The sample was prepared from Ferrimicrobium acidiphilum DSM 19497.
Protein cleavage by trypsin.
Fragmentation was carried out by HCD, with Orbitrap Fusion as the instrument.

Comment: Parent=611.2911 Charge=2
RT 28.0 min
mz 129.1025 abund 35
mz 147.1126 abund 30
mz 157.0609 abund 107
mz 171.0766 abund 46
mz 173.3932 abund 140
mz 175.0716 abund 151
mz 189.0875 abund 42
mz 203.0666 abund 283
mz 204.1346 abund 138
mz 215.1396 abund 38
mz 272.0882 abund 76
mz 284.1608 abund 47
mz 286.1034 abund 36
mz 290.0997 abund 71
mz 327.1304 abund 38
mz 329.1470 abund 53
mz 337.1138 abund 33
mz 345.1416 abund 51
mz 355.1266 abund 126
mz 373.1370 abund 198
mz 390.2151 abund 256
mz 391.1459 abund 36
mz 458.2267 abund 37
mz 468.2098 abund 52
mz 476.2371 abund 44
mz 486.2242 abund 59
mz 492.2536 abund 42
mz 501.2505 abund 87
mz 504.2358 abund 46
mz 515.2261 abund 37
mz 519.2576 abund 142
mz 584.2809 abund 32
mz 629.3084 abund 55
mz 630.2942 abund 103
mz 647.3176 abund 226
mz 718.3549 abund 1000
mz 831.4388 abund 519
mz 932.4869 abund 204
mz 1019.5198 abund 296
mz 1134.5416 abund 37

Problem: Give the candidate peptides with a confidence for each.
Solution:
1. SDSTLAQEWGK, probability 99%

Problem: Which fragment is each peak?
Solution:
- 718.3549: y6
- 831.4388: y7
- 1019.5198: y9
- 203.0666: b2
- 390.2151: y3
- 647.3176: y5
- 932.4869: y8
- 373.1370: b4-H2O
- 175.0716: a2
- 519.2576: y4
- 204.1346: y2
- 630.2942: y5-NH3
- 501.2505: y4-H2O
- 272.0882: b3-H2O
- 290.0997: b3
- 486.2242: b5-H2O
- 629.3084: y5-H2O
- 329.1470: internal AQE
- 171.0766: internal ST-H2O
- 504.2358: b5
- 476.2371: a5
- 189.0875: internal ST
- 215.1396: internal TL
- 515.2261: internal AQEW
- 1134.5416: y10
- 391.1459: b4
- 129.1025: y1-H2O
- 147.1126: y1